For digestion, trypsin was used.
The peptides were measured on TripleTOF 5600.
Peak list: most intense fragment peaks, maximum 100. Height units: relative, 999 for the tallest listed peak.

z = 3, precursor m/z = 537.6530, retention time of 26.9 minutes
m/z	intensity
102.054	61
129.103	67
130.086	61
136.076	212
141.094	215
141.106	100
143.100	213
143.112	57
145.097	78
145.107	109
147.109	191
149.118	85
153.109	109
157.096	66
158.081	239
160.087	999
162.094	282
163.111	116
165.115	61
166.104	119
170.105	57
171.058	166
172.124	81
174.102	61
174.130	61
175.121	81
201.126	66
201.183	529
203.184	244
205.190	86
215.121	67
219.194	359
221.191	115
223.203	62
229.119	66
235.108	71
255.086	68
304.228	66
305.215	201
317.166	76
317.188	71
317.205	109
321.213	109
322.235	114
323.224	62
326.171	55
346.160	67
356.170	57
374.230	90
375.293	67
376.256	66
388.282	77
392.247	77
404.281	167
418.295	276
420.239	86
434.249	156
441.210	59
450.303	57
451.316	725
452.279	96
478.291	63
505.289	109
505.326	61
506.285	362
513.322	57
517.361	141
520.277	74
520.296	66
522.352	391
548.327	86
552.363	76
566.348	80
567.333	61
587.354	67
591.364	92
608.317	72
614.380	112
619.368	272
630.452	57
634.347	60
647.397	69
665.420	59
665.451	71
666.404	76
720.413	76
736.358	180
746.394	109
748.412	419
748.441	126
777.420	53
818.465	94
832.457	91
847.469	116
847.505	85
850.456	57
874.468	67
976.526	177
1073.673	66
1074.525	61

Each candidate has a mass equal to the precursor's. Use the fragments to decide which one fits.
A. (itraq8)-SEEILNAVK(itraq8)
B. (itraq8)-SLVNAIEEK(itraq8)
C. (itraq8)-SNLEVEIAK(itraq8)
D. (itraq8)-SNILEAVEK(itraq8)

C. Matched b and y ion counts: 2 for A, 3 for B, 8 for C and 4 for D.

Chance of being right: 0.99
Fragment matches: 451.316 is y1, 522.352 is y2, 392.247 is b1, 506.285 is b2, 619.368 is b3, 748.412 is b4, 847.469 is b5, 976.526 is b6, 505.326 is y2-NH3, 374.230 is y4-NH3 2+, 478.291 is a2, 720.413 is a4, 102.054 is Imm-E